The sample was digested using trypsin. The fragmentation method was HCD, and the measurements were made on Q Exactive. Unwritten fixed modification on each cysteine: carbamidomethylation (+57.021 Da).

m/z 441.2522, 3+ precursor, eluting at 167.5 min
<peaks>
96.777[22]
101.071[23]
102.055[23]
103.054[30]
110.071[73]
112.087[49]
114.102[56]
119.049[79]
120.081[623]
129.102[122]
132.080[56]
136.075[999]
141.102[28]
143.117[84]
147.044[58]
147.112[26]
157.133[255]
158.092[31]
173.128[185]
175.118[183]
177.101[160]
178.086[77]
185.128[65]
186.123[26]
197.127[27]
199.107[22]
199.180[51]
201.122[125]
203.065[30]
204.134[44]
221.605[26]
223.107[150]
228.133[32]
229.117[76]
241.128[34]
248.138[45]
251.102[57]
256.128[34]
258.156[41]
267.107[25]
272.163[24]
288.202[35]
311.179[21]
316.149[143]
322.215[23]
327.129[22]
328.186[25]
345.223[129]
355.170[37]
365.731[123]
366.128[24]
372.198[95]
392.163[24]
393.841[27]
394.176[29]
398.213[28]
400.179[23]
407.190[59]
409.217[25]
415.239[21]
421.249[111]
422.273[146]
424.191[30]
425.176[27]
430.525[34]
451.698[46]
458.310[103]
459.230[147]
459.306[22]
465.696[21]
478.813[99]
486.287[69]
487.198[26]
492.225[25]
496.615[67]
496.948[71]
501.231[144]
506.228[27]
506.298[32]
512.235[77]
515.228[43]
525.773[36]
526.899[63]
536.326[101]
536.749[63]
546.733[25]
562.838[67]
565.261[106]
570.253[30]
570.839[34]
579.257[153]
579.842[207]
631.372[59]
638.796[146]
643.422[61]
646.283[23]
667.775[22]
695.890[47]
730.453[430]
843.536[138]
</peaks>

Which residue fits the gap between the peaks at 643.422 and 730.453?
Taking the difference yields 87.031, in agreement with serine (S), residue mass 87.032.

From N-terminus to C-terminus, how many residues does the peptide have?
It contains 12 residues.

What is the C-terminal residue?
Glycine, G.

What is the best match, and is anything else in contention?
{"YSDLISKLGIRG": 0.98}

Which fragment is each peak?
112.087: Imm-R-NH3; 136.075: Imm-Y; 223.107: a2; 251.102: b2; 316.149: int SDL; 322.215: y6²⁺; 345.223: y3; 365.731: y7²⁺; 366.128: b3; 422.273: y8²⁺; 478.813: y9²⁺; 536.326: y10²⁺; 570.839: y11-H2O²⁺; 579.842: y11²⁺; 643.422: y6; 730.453: y7; 843.536: y8

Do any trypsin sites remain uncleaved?
After K7 and R11; 2 in total.

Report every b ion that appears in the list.
b2 and b3.